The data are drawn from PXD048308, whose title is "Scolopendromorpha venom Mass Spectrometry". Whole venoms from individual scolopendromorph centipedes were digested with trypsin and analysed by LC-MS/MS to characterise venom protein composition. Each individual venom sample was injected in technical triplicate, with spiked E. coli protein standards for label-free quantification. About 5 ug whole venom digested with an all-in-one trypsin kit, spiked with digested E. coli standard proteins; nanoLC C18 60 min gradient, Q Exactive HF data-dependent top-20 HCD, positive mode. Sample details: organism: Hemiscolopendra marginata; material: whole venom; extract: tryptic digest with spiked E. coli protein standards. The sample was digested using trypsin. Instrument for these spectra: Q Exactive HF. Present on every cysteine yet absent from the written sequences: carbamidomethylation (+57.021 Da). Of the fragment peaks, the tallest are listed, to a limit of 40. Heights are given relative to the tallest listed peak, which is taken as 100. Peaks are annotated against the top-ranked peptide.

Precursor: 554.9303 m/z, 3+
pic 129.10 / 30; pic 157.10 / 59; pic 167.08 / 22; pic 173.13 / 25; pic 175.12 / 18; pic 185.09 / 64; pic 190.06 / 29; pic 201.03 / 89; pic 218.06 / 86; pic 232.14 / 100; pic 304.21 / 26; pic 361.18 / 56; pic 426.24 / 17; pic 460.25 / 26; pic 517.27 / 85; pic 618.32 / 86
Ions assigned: 175.12: y1+; 232.14: y2+; 361.18: y3+; 460.25: y4+; 517.27: y5+; 618.32: y6+; 218.06: b2+; 190.06: a2+; 129.10: GV-CO internal; 157.10: GV internal; 167.08: PS-H2O internal; 185.09: PS internal; 426.24: PSIQ internal
Call: GCPSIQSDSLTGVEGR
Confidence: 0.90
Other candidates: nothing close
Modified residues: only the fixed ones; Calculated mass: 1661.7679 Da; Mass error: +0.7 ppm; Explained intensity: 83%; Cleavages seen: 7 of 15; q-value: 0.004; Neutral mass: 1661.769 Da; Residues whose order the peaks leave open: G1-C2, P3-L10